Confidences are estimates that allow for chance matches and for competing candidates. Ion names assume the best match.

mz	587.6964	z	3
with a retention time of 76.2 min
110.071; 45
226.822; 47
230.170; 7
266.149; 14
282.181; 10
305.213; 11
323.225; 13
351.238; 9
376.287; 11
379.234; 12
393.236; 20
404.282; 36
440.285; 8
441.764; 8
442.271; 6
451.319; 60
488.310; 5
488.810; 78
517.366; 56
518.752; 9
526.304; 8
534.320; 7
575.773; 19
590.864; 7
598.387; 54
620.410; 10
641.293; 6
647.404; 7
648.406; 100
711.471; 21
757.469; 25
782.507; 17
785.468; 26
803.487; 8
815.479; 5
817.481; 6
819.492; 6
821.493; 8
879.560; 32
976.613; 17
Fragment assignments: 451.32 y(1), 598.39 y(2), 711.47 y(3), 782.51 y(4), 879.56 y(5), 440.29 y(5) 2+, 976.61 y(6), 488.81 y(6) 2+, 404.28 b(1), 517.37 b(2), 648.41 b(3), 785.47 b(4), 393.24 b(4) 2+, 441.76 b(5) 2+, 376.29 a(1), 620.41 a(3), 757.47 a(4), 266.15 internal PPA, 282.18 internal PAI, 379.23 internal PPAI, 526.30 internal PPAIF, 110.07 imm. H, 305.21 intact tag
Best hit: (tmtpro)-VIMHPPAIFK(tmtpro) (very strong)
Mods: a TMTpro tag on the N-terminus and a TMTpro tag on K10 | Theoretical neutral mass: 1760.0668 Da | Error: +0.3 ppm | Matched intensity: 80% | Bond coverage: 9 of 9 | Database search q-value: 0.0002 | Species: Bdellovibrio bacteriovorus | Neutral mass: 1760.067 Da | Order taken from the database: none

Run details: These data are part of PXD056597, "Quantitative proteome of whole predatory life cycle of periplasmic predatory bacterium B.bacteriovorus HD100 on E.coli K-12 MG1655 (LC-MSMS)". Sample from Bdellovibrio bacteriovorus HD100. Sample details: strain: HD100 and K-12 MG1655; material: cell pellet; genotype: wild type; medium: Ca/HEPES buffer. Peptides were generated by digestion with trypsin. Instrument: Orbitrap Fusion Lumos.